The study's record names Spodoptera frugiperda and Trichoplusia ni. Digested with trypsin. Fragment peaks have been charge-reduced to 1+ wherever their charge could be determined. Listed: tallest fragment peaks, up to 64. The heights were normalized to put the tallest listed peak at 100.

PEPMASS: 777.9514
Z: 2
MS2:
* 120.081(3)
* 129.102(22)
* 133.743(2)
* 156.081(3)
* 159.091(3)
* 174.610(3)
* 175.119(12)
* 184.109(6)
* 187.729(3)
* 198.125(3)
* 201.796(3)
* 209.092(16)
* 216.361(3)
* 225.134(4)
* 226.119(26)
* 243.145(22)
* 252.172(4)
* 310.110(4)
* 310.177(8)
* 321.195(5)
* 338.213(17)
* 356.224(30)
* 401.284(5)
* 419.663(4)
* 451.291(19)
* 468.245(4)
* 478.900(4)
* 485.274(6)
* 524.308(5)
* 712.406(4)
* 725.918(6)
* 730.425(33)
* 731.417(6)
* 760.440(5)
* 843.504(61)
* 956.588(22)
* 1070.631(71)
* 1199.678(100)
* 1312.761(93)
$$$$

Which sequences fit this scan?
NKLENLLTNNLIR
Certainty: 0.99

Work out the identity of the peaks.
175.119: y1+; 225.134: b2-H2O+; 226.119: b2-NH3+; 243.145: b2+; 356.224: b3+; 401.284: y3+; 468.245: b4-NH3+; 485.274: b4+; 712.406: b6+; 730.425: y6+; 843.504: y7+; 956.588: y8+; 1070.631: y9+; 1199.678: y10+; 1312.761: y11+